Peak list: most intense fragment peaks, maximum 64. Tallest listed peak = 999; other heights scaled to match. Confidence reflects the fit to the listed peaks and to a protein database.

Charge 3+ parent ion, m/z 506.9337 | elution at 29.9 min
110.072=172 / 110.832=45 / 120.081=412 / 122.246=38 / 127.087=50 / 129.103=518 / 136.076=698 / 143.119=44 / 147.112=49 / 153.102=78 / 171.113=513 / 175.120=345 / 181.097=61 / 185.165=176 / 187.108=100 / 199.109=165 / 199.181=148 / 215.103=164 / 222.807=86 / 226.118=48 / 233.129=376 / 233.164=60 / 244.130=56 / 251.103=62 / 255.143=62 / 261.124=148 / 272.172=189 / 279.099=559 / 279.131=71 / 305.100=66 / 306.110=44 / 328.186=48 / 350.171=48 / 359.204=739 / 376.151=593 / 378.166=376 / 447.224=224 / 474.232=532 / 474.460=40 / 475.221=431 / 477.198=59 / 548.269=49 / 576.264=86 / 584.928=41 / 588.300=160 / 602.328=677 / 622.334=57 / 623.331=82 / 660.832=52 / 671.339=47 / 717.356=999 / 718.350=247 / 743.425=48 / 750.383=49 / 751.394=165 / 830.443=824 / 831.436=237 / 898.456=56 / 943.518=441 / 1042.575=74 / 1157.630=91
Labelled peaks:
175.120  y1 +R
272.172  y2 +P
359.204  y3 +S
474.232  y4 +D
602.328  y5 +K
717.356  y6 +D
830.443  y7 +I
943.518  y8 +I
1042.575  y9 +V
1157.630  y10 +D
660.832  y11++ +Y
199.109  b2 +TP
477.198  b4 +YD
576.264  b5 +V
255.143  y2-NH3
350.171  y6-H2O++
181.097  b2-H2O
671.339  b6-H2O
171.113  a2
548.269  a5
187.108  int. DV-CO
215.103  int. DV
233.129  int. PY-CO
244.130  int. DK
251.103  int. YD-CO
261.124  int. PY
279.099  int. YD
328.186  int. DVI
376.151  int. PYD
378.166  int. YDV
475.221  int. PYDV
588.300  int. PYDVI
136.076  Y immonium
Hits:
1. TPYDVIIDKDSPR, 99%
Theoretical neutral mass: 1517.7726 Da; Precursor mass error: +4.4 ppm; Backbone bonds with an ion: 11 of 12; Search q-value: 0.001; Observed mass: 1517.779 Da; Order not fixed by the main ion series: T1-P2

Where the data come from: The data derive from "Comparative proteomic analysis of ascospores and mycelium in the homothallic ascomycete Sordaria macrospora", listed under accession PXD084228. Species of origin: Sordaria macrospora. Sample conditions: genotype: wild type; medium: SWG medium. Digestion was done with trypsin. Setup: Q Exactive HF, HCD.